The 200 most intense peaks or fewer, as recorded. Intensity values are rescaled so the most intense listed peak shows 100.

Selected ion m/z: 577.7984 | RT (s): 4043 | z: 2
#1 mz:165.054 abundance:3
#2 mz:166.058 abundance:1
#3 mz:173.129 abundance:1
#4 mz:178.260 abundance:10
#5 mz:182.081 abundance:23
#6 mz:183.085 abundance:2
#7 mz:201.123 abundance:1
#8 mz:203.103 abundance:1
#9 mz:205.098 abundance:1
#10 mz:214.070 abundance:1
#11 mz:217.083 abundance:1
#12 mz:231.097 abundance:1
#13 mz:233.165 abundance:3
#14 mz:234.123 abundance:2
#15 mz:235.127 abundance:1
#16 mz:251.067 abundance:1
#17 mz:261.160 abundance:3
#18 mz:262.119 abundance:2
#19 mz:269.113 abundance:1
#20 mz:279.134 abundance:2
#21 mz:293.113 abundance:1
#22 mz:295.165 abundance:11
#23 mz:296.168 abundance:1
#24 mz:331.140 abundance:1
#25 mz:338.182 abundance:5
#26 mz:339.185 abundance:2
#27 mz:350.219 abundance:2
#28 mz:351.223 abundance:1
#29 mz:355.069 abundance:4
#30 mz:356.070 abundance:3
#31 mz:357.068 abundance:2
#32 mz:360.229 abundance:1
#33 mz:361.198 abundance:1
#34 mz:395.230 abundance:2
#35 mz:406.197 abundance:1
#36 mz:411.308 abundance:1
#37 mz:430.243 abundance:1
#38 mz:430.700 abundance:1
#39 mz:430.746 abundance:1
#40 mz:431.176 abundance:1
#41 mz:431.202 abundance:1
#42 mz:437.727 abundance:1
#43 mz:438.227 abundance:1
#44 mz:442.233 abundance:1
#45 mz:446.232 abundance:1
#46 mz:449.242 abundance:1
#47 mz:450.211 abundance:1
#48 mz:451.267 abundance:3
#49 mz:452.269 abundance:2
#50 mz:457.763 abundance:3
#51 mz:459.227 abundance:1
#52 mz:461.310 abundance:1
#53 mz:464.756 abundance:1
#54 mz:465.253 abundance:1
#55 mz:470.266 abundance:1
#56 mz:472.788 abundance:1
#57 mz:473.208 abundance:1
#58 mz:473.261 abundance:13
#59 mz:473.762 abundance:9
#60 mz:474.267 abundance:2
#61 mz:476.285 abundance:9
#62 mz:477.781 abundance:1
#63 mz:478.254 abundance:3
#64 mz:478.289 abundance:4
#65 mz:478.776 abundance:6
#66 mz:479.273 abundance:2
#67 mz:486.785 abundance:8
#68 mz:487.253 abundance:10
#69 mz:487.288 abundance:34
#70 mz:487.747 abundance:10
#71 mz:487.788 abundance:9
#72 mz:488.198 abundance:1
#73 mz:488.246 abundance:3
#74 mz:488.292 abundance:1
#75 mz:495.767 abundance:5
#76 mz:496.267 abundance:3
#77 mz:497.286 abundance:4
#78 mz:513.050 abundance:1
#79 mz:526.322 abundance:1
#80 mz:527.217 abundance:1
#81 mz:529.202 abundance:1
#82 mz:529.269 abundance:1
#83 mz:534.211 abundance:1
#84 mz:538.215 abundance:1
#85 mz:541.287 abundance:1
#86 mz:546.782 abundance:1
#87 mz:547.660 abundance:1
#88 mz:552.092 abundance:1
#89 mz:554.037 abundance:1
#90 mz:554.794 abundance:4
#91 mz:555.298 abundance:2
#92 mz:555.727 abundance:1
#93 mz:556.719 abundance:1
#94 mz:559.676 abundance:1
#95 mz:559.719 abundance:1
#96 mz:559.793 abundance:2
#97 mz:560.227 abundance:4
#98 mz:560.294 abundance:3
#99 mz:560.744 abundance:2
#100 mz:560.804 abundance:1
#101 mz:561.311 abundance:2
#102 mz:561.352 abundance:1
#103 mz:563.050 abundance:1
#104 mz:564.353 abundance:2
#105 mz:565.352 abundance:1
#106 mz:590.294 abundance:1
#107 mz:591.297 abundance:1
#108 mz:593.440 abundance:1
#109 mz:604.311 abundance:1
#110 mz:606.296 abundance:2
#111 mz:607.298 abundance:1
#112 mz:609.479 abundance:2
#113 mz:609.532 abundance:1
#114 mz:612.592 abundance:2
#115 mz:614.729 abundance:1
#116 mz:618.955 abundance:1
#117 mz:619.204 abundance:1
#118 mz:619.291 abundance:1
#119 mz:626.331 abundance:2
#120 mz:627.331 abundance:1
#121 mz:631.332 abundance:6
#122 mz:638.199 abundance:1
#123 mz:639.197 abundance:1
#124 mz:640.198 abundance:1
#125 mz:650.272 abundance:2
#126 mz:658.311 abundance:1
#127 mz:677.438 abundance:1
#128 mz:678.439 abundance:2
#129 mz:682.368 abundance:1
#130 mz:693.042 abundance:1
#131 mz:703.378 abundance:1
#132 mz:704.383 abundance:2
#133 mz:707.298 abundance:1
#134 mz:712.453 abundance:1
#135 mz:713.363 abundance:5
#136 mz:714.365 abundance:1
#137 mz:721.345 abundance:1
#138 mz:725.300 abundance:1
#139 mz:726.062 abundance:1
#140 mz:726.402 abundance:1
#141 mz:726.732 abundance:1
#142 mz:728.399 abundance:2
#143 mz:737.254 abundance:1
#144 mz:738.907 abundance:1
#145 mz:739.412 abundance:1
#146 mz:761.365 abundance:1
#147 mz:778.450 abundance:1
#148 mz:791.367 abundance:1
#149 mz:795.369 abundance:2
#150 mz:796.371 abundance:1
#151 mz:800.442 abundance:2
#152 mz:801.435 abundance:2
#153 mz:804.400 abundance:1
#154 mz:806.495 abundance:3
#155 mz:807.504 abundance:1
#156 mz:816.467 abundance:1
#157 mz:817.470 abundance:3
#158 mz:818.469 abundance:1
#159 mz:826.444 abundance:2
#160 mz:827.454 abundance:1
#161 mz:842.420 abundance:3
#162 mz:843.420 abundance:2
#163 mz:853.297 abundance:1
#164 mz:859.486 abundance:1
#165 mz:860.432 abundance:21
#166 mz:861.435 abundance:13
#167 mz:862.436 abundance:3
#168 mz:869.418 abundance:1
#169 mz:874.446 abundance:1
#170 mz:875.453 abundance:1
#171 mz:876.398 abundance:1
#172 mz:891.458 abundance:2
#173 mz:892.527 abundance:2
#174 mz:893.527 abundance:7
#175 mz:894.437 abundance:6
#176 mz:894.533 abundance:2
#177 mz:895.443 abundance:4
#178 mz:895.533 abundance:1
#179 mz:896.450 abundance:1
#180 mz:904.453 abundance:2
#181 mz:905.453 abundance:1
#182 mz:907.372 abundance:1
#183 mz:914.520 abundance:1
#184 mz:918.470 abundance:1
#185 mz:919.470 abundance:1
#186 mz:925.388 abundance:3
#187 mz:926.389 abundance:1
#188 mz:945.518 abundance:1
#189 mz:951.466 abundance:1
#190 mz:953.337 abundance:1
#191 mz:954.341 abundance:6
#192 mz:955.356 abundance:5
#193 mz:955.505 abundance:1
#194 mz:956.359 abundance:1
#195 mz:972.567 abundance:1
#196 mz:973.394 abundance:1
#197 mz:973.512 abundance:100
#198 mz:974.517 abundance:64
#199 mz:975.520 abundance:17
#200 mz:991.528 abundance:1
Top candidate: FLVHESFLY
Certainty: 99%
Modified residues: none
Chemical formula: C58H79N11O14
Precursor error: +1.3 ppm
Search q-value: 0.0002
Protein match: FLYWCH-type zinc finger-containing protein 1 (FLYWCH1, Q4VC44)
Protein's organism: Homo sapiens
Stretches of unproven order: F1-L2
Fragment ions: 182.08 y1; 183.09 y1 iso1; 217.08 int ES; 233.17 a2; 261.16 b2; 295.17 y2; 296.17 y2 iso1; 350.22 int LVH; 351.22 int LVH iso1; 360.23 b3; 442.23 y3; 478.25 b8-H2O 2+; 497.29 b4; 529.27 y4; 626.33 b5; 627.33 b5 iso1; 658.31 y5; 713.36 b6; 714.37 b6 iso1; 795.37 y6; 796.37 y6 iso1; 842.42 b7-H2O; 843.42 b7-H2O iso1; 860.43 b7; 861.44 b7 iso1; 862.44 b7 iso2; 894.44 y7; 895.44 y7 iso1; 896.45 y7 iso2; 945.52 a8; 955.51 b8-H2O; 973.51 b8; 974.52 b8 iso1; 975.52 b8 iso2

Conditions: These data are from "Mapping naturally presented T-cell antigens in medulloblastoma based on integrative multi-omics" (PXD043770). The sample derives from Homo sapiens. Measurement was carried out with no protease digestion. Acquisition: CID on Orbitrap Fusion Lumos.